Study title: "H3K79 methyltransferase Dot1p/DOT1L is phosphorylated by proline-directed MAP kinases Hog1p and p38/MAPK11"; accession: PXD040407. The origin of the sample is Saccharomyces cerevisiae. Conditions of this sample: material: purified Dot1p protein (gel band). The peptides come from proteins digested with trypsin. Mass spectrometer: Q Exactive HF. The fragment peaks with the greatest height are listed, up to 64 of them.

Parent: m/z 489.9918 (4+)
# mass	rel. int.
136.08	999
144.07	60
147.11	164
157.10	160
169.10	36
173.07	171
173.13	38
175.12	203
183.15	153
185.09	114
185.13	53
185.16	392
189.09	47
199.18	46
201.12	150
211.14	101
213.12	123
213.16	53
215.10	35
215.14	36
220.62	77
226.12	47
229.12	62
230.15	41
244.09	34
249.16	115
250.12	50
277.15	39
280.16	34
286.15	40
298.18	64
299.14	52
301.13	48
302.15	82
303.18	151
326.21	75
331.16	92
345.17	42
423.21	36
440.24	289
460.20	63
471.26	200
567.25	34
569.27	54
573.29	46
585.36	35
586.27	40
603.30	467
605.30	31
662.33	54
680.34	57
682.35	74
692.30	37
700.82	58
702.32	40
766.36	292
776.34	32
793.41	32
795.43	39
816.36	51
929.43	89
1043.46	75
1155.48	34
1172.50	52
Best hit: LVDTKDLENYYYHQR, 0.99
Mods: none | Precursor error: +0.2 ppm | Intensity explained: 59% | Bonds covered: 10 of 14 | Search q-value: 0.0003 | Measured neutral mass: 1955.938 Da
Matched peaks: 136.08 -> immonium Y, 175.12 -> y(1)+, 185.16 -> a(2)+, 201.12 -> internal DL-CO, 213.16 -> b(2)+, 215.10 -> internal VD, 220.62 -> y(3)++, 229.12 -> internal DL, 230.15 -> internal TK, 244.09 -> internal EN, 286.15 -> y(2)-NH3+, 301.13 -> internal YH, 302.15 -> y(4)++, 303.18 -> y(2)+, 423.21 -> y(3)-NH3+, 440.24 -> y(3)+, 460.20 -> internal DTKD, 586.27 -> y(4)-NH3+, 603.30 -> y(4)+, 692.30 -> y(10)-NH3++, 700.82 -> y(10)++, 766.36 -> y(5)+, 929.43 -> y(6)+, 1043.46 -> y(7)+, 1155.48 -> y(8)-NH3+, 1172.50 -> y(8)+